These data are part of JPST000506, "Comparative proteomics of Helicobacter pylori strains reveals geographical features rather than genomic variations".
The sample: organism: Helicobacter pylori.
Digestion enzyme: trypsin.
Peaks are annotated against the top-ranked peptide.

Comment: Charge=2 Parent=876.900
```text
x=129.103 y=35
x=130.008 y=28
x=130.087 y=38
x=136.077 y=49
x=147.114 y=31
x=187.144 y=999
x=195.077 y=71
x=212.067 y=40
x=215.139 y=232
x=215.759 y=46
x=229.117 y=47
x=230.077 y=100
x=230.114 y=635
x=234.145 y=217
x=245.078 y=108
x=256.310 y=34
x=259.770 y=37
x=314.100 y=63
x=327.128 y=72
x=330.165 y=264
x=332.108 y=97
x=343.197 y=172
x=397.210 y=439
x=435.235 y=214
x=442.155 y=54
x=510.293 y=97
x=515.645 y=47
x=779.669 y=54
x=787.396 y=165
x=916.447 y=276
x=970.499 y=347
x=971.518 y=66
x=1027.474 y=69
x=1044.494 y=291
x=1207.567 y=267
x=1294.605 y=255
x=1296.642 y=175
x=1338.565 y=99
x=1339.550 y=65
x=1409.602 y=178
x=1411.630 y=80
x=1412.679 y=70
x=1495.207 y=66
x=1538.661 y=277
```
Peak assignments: 129.103 [y1-H2O], 130.087 [y1-NH3], 136.077 [immonium Y], 147.114 [y1], 187.144 [a2], 215.139 [b2], 229.117 [LD internal], 234.145 [y2], 245.078 [DE internal], 314.100 [DES-H2O internal], 330.165 [b3], 332.108 [DES internal], 397.210 [y3], 510.293 [y4], 787.396 [y6], 916.447 [y7], 1027.474 [y8-NH3], 1044.494 [y8], 1207.567 [y9], 1294.605 [y10], 1338.565 [b11-H2O], 1339.550 [b11-NH3], 1538.661 [y12]
Candidate: TLDESYQENYIYSK
Probability correct: 0.50
Other candidates: TLDESYQENYLYSK (confidence 0.50)
I/L variants: identical fragment masses.
Neutral mass: 1751.785 Da